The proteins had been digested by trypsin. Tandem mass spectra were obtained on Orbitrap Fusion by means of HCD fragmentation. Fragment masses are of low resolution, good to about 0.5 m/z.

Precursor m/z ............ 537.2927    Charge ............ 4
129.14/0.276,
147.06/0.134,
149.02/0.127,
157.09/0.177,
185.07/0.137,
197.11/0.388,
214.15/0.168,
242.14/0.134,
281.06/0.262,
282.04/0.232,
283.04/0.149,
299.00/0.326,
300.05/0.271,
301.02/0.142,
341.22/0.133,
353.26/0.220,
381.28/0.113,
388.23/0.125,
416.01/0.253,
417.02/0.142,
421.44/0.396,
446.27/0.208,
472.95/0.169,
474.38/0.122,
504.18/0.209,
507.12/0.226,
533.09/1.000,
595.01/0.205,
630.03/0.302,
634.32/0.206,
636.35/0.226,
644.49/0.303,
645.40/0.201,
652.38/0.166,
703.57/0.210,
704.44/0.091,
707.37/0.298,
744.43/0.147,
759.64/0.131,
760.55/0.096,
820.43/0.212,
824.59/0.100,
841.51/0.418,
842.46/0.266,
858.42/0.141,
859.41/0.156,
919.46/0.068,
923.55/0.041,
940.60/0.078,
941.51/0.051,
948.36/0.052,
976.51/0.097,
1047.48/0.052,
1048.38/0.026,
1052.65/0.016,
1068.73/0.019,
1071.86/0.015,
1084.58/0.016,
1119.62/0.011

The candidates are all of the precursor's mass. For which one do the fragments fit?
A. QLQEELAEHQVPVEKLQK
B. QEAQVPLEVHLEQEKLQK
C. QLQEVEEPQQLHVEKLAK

The peptide is QLQEELAEHQVPVEKLQK (A). In terms of matched b and y ions, the counts are 14 for A, 5 for B and 7 for C.

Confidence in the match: near certain, 99%
Ion assignments:
m/z 533.09: prec-H2O^4
m/z 841.51: y7
m/z 421.44: y7^2
m/z 644.49: b11-H2O^2
m/z 129.14: y1-H2O
m/z 842.46: y7 M+1
m/z 507.12: y13^3
m/z 353.26: b3-NH3
m/z 703.57: y12^2
m/z 214.15: a2
m/z 744.43: y6
m/z 147.06: y1
m/z 242.14: b2
m/z 388.23: y3
m/z 824.59: y14^2
m/z 940.60: y8
m/z 1068.73: y9